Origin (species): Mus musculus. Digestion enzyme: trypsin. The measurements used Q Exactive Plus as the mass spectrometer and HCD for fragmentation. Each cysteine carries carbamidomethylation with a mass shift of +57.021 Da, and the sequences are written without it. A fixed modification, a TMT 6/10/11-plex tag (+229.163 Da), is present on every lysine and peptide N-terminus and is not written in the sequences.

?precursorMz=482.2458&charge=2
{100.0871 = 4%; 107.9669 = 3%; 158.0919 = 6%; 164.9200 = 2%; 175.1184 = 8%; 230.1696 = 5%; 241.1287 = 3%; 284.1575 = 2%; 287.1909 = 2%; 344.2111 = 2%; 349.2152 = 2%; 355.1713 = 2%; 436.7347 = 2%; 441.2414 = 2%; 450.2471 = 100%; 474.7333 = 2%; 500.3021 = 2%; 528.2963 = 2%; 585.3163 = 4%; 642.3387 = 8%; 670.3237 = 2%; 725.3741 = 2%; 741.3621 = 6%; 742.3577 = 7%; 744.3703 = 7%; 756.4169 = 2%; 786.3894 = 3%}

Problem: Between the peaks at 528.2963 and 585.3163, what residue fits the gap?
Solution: The spacing of 57.0200 matches glycine (G), whose residue mass is 57.0215.

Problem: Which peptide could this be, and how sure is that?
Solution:
* GGPSGGM(+15.99)R (99%)

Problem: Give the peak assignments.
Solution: 158.0919 [y1-NH3] | 175.1184 [y1] | 230.1696 [cleaved tag] | 287.1909 [b1] | 344.2111 [b2] | 450.2471 [parent-CH4SO^2] | 500.3021 [a4] | 528.2963 [b4] | 585.3163 [b5] | 642.3387 [b6] | 725.3741 [b7-CH4SO]

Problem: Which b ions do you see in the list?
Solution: b1, b2, b4, b5 and b6.

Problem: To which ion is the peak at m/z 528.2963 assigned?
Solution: m/z 528.2963: b4, the first 4 residues (GGPS), charge 1+.